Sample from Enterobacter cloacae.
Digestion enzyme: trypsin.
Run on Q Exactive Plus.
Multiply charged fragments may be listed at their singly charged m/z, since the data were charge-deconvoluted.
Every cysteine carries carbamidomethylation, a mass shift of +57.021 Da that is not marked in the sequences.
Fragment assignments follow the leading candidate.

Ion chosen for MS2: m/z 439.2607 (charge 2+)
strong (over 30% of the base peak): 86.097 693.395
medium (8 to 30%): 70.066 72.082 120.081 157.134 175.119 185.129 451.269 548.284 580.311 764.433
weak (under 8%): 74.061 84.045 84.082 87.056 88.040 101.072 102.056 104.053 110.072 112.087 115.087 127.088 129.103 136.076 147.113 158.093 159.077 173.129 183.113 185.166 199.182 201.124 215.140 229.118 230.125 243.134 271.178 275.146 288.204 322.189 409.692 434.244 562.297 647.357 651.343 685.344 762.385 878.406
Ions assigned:
84.05: immonium E-H2O
86.10: immonium L/I
102.06: immonium E
112.09: immonium R-NH3
136.08: immonium Y
157.13: a2
158.09: y1-NH3
175.12: y1
185.13: b2
215.14: int(IE-CO)
243.13: int(IE)
271.18: y2-NH3
288.20: y2
434.24: y3-NH3
451.27: y3
562.30: y4-H2O
580.31: y4
693.40: y5
764.43: y6
Top hit: LAIEYLR, probability 50%; else LALEYLR, probability 50%
These differ only by I and L, which have the same mass.
Measured neutral mass: 876.507 Da